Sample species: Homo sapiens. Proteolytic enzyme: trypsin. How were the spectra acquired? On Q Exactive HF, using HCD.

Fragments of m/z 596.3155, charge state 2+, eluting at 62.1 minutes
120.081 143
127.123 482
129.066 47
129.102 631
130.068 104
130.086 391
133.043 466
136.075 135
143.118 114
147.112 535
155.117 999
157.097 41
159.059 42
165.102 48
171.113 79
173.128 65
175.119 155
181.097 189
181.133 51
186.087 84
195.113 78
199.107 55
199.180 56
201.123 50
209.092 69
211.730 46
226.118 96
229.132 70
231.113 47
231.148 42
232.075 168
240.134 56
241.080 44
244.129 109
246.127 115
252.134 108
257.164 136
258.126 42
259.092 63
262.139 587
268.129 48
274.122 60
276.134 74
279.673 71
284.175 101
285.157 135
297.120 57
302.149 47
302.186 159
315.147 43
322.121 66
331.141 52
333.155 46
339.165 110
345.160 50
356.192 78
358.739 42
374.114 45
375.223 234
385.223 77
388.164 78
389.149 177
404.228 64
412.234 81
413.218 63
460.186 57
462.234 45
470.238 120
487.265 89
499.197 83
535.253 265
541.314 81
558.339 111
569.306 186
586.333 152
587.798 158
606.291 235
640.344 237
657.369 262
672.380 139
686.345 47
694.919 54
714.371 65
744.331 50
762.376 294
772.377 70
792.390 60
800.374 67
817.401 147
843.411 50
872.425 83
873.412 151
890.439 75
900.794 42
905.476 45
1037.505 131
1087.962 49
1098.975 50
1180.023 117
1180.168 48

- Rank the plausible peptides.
  [+26.0157]-KFQGVAC[+57.0215]LDK
Est. probability: 0.90

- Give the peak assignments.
  - y1, 147.112
- y2, 262.139
- y3, 375.223
- y4, 535.253
- y5, 606.291
- y7, 762.376
- y8, 890.439
- y9, 1037.505
- b1, 155.117
- b2, 302.186
- b4, 487.265
- b5, 586.333
- b6, 657.369
- b7, 817.401
- y1-H2O, 129.102
- y1-NH3, 130.086
- y2-H2O, 244.129
- y8-H2O, 872.425
- y8-NH3, 873.412
- b2-H2O, 284.175
- b2-NH3, 285.157
- b3-H2O, 412.234
- b3-NH3, 413.218
- b4-NH3, 470.238
- b5-NH3, 569.306
- b6-NH3, 640.344
- b7-NH3, 800.374
- a1, 127.123
- a5, 558.339
- precursor-NH3++, 587.798
- internal VA-CO, 143.118
- internal GV, 157.097
- internal VA, 171.113
- internal QG, 186.087
- internal AC[+57.0215], 232.075
- internal C[+57.0215]L-CO, 246.127
- internal C[+57.0215]L, 274.122
- internal FQ, 276.134
- internal VAC[+57.0215], 331.141
- internal FQG, 333.155
- internal AC[+57.0215]L, 345.160
- internal QGVA, 356.192
- internal GVAC[+57.0215], 388.164
- internal C[+57.0215]LD, 389.149
- internal AC[+57.0215]LD, 460.186
- immonium F, 120.081
- immonium C(cam), 133.043

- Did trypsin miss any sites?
  The count is 1, after K1.